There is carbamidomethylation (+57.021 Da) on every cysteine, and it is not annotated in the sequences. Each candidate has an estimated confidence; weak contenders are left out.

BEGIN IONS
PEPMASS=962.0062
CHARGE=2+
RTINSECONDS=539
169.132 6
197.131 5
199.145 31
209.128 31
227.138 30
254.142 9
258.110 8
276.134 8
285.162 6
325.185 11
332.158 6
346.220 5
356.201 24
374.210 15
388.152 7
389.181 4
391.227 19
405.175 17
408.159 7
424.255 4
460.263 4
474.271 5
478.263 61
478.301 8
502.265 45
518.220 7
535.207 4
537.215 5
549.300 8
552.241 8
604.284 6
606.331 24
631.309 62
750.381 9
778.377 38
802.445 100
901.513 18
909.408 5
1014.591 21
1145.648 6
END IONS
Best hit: [Delta:H(2)C(2)]-LSFQEFMIVPVGAPSFK
Confidence in the match: strong
Theoretical neutral mass: 1922.0012 Da; Mass error: -1.7 ppm; Explained intensity: 86%; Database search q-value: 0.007
Fragment assignments: 478.263 y4, 549.300 y5, 606.331 y6, 802.445 y8, 901.513 y9, 1014.591 y10, 1145.648 y11, 227.138 b2, 374.210 b3, 502.265 b4, 631.309 b5, 778.377 b6, 909.408 b7, 460.263 y4-H2O, 209.128 b2-H2O, 356.201 b3-H2O, 199.145 a2, 474.271 a4, 750.381 a6, 258.110 QE internal, 276.134 FQ internal, 325.185 PVGA internal, 332.158 PSF internal, 405.175 FQE internal, 408.159 EFM internal, 552.241 FQEF internal

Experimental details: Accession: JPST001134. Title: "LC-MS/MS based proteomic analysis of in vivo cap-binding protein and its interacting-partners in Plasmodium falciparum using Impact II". Species of origin: Plasmodium falciparum 3D7. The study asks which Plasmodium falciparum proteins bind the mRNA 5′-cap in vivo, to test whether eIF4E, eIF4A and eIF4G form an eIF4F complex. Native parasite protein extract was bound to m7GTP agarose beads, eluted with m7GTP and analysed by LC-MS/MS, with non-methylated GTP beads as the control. Experimental condition: strain: 3D7. Digestion: trypsin. Mass spectrometer: impact II.